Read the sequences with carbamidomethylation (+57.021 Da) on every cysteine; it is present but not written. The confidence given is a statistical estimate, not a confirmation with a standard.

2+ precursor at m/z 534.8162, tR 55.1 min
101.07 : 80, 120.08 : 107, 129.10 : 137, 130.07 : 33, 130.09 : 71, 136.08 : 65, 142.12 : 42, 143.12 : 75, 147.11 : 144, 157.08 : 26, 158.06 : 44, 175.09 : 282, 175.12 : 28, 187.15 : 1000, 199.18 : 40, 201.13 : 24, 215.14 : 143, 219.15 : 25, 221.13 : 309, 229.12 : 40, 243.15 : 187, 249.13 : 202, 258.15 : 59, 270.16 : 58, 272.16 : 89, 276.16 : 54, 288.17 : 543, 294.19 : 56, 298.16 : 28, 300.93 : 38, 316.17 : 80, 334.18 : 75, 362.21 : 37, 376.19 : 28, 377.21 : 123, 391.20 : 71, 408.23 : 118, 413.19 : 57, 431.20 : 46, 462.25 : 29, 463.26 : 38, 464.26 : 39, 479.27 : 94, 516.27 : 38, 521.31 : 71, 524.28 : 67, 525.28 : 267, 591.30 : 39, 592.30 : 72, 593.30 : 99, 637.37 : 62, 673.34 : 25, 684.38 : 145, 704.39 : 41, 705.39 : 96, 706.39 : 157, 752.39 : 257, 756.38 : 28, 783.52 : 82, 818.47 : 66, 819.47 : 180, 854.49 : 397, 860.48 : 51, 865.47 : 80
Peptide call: TIGIYLNFK [almost certain]
Modified residues: none; Formula: C52H81N11O13; Calculated mass: 1067.6015 Da; Backbone bonds with an ion: 7 of 8; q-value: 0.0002; Protein: Glyoxalase/bleomycin resistance/extradiol dioxygenase family protein (RAK27_09165, A0AAW9K217); Protein positions: 2-10; Protein's organism: Carnobacterium maltaromaticum; Observed mass: 1067.618 Da
Interpreted peaks:
101.07 : 80 [none], 120.08 : 107 [imm. F], 129.10 : 137 [y1-H2O], 130.07 : 33 [none], 130.09 : 71 [y1-NH3], 136.08 : 65 [imm. Y], 142.12 : 42 [none], 143.12 : 75 [none], 147.11 : 144 [y1], 157.08 : 26 [none], 158.06 : 44 [none], 175.09 : 282 [none], 175.12 : 28 [none], 187.15 : 1000 [a2], 199.18 : 40 [none], 201.13 : 24 [none], 215.14 : 143 [b2], 219.15 : 25 [none], 221.13 : 309 [none], 229.12 : 40 [none], 243.15 : 187 [none], 249.13 : 202 [none], 258.15 : 59 [none], 270.16 : 58 [none], 272.16 : 89 [b3], 276.16 : 54 [none], 288.17 : 543 [none], 294.19 : 56 [y2], 298.16 : 28 [none], 300.93 : 38 [none], 316.17 : 80 [none], 334.18 : 75 [y5-NH3(2+)], 362.21 : 37 [none], 376.19 : 28 [none], 377.21 : 123 [none], 391.20 : 71 [y3-NH3], 408.23 : 118 [y3], 413.19 : 57 [none], 431.20 : 46 [none], 462.25 : 29 [none], 463.26 : 38 [none], 464.26 : 39 [none], 479.27 : 94 [none], 516.27 : 38 [none], 521.31 : 71 [y4], 524.28 : 67 [none], 525.28 : 267 [none], 591.30 : 39 [none], 592.30 : 72 [none], 593.30 : 99 [none], 637.37 : 62 [none], 673.34 : 25 [none], 684.38 : 145 [y5], 704.39 : 41 [none], 705.39 : 96 [none], 706.39 : 157 [none], 752.39 : 257 [none], 756.38 : 28 [none], 783.52 : 82 [none], 818.47 : 66 [none], 819.47 : 180 [none], 854.49 : 397 [y7], 860.48 : 51 [none], 865.47 : 80 [none]
Looks chimeric with: TFIIEVMGR, charge 2, m/z 533.30; its peaks: 249.13 b2, 362.21 b3, 462.25 y4, 591.30 y5, 704.39 y6

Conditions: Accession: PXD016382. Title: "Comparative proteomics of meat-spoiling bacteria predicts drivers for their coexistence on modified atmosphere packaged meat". Recorded for this sample: material: bacterial cells; medium: meat simulation medium; time: exponential growth phase. For digestion, trypsin was used. For these measurements the instrument was Q Exactive HF-X and fragmentation was done by HCD.